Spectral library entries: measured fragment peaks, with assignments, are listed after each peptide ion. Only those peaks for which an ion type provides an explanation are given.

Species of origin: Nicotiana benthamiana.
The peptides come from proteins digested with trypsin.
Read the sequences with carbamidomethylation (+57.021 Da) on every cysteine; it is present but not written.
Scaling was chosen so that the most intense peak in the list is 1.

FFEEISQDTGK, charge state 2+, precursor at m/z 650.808
267.151 <0.19> [a2] 420.212 <0.15> [y4] 424.190 <0.15> [b3] 548.266 <0.50> [y5] 553.228 <0.53> [b4] 635.300 <0.88> [y6]
638.322 <0.23> [a5] 666.321 <0.38> [b5] 730.375 <0.10> [y7-H2O] 748.388 <0.42> [y7] 877.425 <0.62> [y8] 1006.475 <1.00> [y9]
Confidence: 99%